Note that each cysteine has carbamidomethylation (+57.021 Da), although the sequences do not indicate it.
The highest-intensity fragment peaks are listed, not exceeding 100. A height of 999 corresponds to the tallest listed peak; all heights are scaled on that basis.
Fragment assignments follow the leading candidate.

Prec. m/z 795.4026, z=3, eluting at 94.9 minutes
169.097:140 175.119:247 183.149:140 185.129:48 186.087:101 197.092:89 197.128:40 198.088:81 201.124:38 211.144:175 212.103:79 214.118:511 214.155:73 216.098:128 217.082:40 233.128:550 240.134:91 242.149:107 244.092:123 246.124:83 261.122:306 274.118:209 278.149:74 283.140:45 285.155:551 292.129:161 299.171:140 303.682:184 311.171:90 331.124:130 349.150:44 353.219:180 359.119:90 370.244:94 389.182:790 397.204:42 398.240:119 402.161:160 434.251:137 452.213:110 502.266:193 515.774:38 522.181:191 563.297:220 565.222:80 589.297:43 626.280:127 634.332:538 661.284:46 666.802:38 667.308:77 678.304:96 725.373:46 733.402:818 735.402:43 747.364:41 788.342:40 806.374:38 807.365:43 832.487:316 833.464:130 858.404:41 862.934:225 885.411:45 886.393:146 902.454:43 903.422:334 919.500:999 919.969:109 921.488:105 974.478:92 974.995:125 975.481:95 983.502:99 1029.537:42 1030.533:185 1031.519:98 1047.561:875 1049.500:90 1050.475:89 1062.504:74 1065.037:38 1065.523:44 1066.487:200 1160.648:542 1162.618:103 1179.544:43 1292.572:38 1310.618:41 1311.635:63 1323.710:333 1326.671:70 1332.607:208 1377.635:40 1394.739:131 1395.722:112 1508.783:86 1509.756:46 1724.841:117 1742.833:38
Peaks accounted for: 175.119 (y(1)+) | 331.124 (int. SEN) | 349.150 (int. NAY) | 389.182 (int. PYQ) | 402.161 (int. SENA) | 434.251 (y(3)+) | 502.266 (int. PYQI) | 515.774 (y(9)-NH3++) | 563.297 (y(4)+) | 589.297 (int. PYQIS) | 634.332 (y(5)+) | 733.402 (y(6)+) | 747.364 (b(7)+) | 858.404 (b(8)-H2O+) | 862.934 (y(15)++) | 919.500 (y(8)+) | 974.995 (y(17)-NH3++) | 983.502 (y(17)++) | 1029.537 (y(9)-H2O+) | 1030.533 (y(9)-NH3+) | 1047.561 (y(9)+) | 1065.037 (y(18)++) | 1160.648 (y(10)+) | 1323.710 (y(11)+) | 1394.739 (y(12)+) | 1508.783 (y(13)+) | 1724.841 (y(15)+)
Interpretation: SAPYQISENAYLQSVVAEMKR - 99%
Formula: C104H166N28O34S | Calculated monoisotopic mass: 2383.1842 Da | Explained intensity: 45% | Protein: Phosphotransferase family protein (IGS65_005795, A0AAX1K1D4) | Residues: 123-143 | Observed mass: 2383.186 Da | Order not fixed by the main ion series: S1-P3, Q5-I6, S14-V15, M19-K20

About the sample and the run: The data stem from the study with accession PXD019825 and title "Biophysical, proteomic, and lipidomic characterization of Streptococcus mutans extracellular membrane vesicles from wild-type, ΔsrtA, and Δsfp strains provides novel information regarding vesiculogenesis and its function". Species sampled: Streptococcus mutans serotype C. The sample: material: cytoplasmic membrane; medium: Terleckyj defined medium; genotype: wild type. Proteins were cut into peptides with trypsin. The measurements were made on Q Exactive HF.